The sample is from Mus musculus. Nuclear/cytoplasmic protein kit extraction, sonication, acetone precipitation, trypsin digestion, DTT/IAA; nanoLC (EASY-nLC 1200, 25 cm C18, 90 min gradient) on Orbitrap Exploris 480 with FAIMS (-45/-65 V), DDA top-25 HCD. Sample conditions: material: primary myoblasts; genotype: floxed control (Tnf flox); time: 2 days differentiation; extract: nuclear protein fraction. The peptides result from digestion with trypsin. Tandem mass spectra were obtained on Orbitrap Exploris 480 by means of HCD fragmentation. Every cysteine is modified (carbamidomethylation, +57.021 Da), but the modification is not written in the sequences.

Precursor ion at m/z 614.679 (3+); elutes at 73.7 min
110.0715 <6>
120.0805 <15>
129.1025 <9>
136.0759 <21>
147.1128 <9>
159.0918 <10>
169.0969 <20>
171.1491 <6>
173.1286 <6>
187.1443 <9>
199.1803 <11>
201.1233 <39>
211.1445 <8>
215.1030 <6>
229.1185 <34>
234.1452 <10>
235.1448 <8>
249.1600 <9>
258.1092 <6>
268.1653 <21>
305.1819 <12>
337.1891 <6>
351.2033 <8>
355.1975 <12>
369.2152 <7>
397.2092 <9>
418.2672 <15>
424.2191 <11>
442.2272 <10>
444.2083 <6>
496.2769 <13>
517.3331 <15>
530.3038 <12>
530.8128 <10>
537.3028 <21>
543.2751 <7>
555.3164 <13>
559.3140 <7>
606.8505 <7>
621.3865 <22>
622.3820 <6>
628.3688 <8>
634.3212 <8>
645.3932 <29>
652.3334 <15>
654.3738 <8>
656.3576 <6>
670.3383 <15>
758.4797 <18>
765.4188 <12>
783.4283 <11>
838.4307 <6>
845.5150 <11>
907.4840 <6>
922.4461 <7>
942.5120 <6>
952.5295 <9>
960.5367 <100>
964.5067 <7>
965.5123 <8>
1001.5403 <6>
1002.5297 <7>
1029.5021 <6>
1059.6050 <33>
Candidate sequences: {"VEPAVSSIVN[Deamidated]SIQVLASK": "very high, 99%"}
Calculated mass: 1841.0146 Da | Explained intensity: 63% | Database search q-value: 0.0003 | Source protein: Ribosome-binding protein 1 (Rrbp1, Q99PL5) | Order not shown by the fragments: V1-E2, P3-A4
Ions assigned:
110.0715 <6> unknown
120.0805 <15> unknown
129.1025 <9> y(1)-H2O
136.0759 <21> unknown
147.1128 <9> y(1)
159.0918 <10> unknown
169.0969 <20> PA internal
171.1491 <6> unknown
173.1286 <6> unknown
187.1443 <9> unknown
199.1803 <11> unknown
201.1233 <39> a(2)
211.1445 <8> unknown
215.1030 <6> VN[Deamidated] internal
229.1185 <34> b(2)
234.1452 <10> y(2)
235.1448 <8> unknown
249.1600 <9> unknown
258.1092 <6> unknown
268.1653 <21> PAV internal
305.1819 <12> y(3)
337.1891 <6> unknown
351.2033 <8> unknown
355.1975 <12> PAVS internal
369.2152 <7> a(4)
397.2092 <9> b(4)
418.2672 <15> y(4)
424.2191 <11> unknown
442.2272 <10> PAVSS internal
444.2083 <6> N[Deamidated]SIQ internal
496.2769 <13> b(5)
517.3331 <15> y(5)
530.3038 <12> y(10)^2
530.8128 <10> unknown
537.3028 <21> unknown
543.2751 <7> unknown
555.3164 <13> PAVSSI internal
559.3140 <7> unknown
606.8505 <7> unknown
621.3865 <22> unknown
622.3820 <6> unknown
628.3688 <8> y(6)-NH3
634.3212 <8> unknown
645.3932 <29> y(6)
652.3334 <15> b(7)-H2O
654.3738 <8> unknown
656.3576 <6> unknown
670.3383 <15> b(7)
758.4797 <18> y(7)
765.4188 <12> b(8)-H2O
783.4283 <11> b(8)
838.4307 <6> unknown
845.5150 <11> y(8)
907.4840 <6> unknown
922.4461 <7> unknown
942.5120 <6> unknown
952.5295 <9> unknown
960.5367 <100> y(9)
964.5067 <7> unknown
965.5123 <8> unknown
1001.5403 <6> unknown
1002.5297 <7> unknown
1029.5021 <6> unknown
1059.6050 <33> y(10)